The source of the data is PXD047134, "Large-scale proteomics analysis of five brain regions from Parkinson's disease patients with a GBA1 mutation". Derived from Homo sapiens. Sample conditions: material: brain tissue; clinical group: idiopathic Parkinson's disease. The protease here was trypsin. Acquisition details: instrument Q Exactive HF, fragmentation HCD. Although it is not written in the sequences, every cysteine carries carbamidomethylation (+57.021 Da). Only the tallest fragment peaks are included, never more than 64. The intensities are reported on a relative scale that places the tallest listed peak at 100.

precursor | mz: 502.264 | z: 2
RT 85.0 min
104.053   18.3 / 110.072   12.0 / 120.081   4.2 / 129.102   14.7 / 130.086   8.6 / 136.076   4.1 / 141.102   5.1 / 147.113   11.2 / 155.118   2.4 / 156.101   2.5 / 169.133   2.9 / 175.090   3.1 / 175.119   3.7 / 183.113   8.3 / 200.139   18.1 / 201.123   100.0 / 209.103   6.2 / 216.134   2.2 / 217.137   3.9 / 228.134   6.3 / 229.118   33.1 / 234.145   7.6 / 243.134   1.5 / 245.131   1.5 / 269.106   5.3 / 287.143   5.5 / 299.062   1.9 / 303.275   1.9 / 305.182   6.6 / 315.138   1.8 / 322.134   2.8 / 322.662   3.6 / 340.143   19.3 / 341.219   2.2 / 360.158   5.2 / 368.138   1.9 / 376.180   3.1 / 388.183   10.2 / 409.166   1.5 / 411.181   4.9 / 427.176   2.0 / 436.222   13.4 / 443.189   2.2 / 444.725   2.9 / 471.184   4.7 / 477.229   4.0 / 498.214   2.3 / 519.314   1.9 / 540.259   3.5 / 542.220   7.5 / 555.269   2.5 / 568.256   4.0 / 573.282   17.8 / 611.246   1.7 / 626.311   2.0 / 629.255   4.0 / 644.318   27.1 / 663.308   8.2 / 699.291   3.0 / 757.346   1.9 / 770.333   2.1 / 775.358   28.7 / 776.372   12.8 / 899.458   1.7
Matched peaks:
147.113 y1 +K
376.180 y3 +ND
477.229 y4 +T
663.308 y5 +W
228.134 b2 +NL
341.219 b3 +I
129.102 y1-H2O
130.086 y1-NH3
200.139 a2
Top hit: NLIWTNDK (confidence 90%)
Modifications: none; Chemical formula: C45H70N12O14; Theoretical neutral mass: 1002.5134 Da; Bonds covered: 5 of 7; Source protein: Synaptotagmin-12 (SYT12, Q8IV01); Protein's organism: Homo sapiens; Residues whose order the peaks leave open: N1-L2, N6-D7